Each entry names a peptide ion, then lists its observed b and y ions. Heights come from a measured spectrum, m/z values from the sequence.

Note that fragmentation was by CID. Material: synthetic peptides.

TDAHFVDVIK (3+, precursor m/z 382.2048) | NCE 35
147.113 2 y1
180.136 1 y3 2+
213.093 1 b4 2+
217.082 11 b2
237.650 1 y4 2+
260.197 1 y2
286.627 1 b5 2+
287.184 1 y5 2+
288.119 1 b3
336.161 2 b6 2+
359.265 5 y3
360.718 5 y6 2+
393.674 3 b7 2+
425.178 4 b4
429.248 8 y7 2+
443.209 1 b8 2+
464.766 100 y8 2+
474.292 11 y4
499.751 1 b9 2+
522.280 58 y9 2+
573.361 5 y5
671.315 1 b6
720.429 5 y6
786.342 1 b7
857.488 1 y7
885.410 3 b8

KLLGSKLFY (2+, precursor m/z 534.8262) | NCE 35
182.081 17 y1
242.186 13 b2
250.166 1 b5 2+
314.213 1 b6 2+
329.150 37 y2
329.184 37 y5 2+
355.270 14 b3
357.695 1 y6 2+
412.292 6 b4
414.237 1 y7 2+
442.234 4 y3
444.289 77 b8 2+
499.324 22 b5
570.329 7 y4
627.419 19 b6
657.361 7 y5
714.382 47 y6
740.503 34 b7
827.466 100 y7
887.571 19 b8
940.550 61 y8

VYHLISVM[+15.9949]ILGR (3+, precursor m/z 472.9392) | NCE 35
173.116 1 y3 2+
175.119 2 y1
200.603 1 b3 2+
229.658 6 y4 2+
232.140 36 y2
257.145 1 b4 2+
263.139 2 b2
303.176 70 y5 2+
313.687 2 b5 2+
345.224 60 y3
352.710 23 y6 2+
357.203 3 b6 2+
400.198 3 b3
406.737 31 b7 2+
452.768 8 y8 2+
458.309 100 y4
480.255 19 b8 2+
509.310 2 y9 2+
513.282 7 b4
536.797 45 b9 2+
577.839 6 y10 2+
593.339 23 b10 2+
605.344 66 y5
621.849 1 b11 2+
626.366 23 b5
659.371 4 y11 2+
704.412 2 y6
713.398 15 b6
791.444 2 y7
812.466 12 b7
904.528 1 y8
959.502 13 b8
1017.612 1 y9
1072.586 6 b9

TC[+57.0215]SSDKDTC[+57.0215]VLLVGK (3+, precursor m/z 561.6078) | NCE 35
204.134 1 y2
262.086 10 b2
265.189 1 y5 2+
303.203 2 y3
314.723 1 y6 2+
340.139 1 b6 2+
349.118 1 b3
394.739 2 y7 2+
397.653 1 b7 2+
416.287 4 y4
436.150 1 b4
445.262 1 y8 2+
448.177 3 b8 2+
502.776 1 y9 2+
528.192 7 b9 2+
529.371 10 y5
551.177 1 b5
566.823 1 y10 2+
577.726 2 b10 2+
624.337 3 y11 2+
628.439 6 y6
634.268 4 b11 2+
667.853 8 y12 2+
679.272 1 b6
690.810 1 b12 2+
711.369 100 y13 2+
740.345 1 b13 2+
768.855 1 b14 2+
788.470 4 y7
791.384 4 y14 2+
794.299 1 b7
889.518 1 y8
895.346 1 b8
1004.544 1 y9
1055.377 1 b9
1132.639 1 y10
1154.445 1 b10
1267.529 1 b11
1380.613 1 b12

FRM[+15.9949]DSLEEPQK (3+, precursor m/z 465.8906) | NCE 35
147.113 3 y1
186.616 1 y3 2+
226.110 3 b3 2+
251.137 1 y4 2+
275.171 3 y2
283.623 6 b4 2+
304.177 4 b2
315.658 7 y5 2+
327.139 32 b5 2+
372.200 42 y6 2+
372.224 42 y3
383.681 51 b6 2+
415.716 5 y7 2+
448.203 35 b7 2+
451.212 2 b3
473.230 1 y8 2+
501.267 28 y4
512.724 16 b8 2+
546.747 1 y9 2+
561.250 2 b9 2+
566.239 9 b4
625.280 21 b10 2+
630.309 100 y5
653.271 18 b5
743.393 18 y6
766.355 12 b6
830.425 2 y7
895.398 2 b7
945.452 1 y8
1024.440 1 b8

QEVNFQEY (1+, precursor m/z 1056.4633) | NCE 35
311.124 1 y2
357.177 7 b3
439.182 15 y3
471.220 11 b4
586.251 10 y4
618.288 48 b5
700.294 28 y5
746.347 43 b6
799.362 26 y6
875.389 100 b7
928.405 1 y7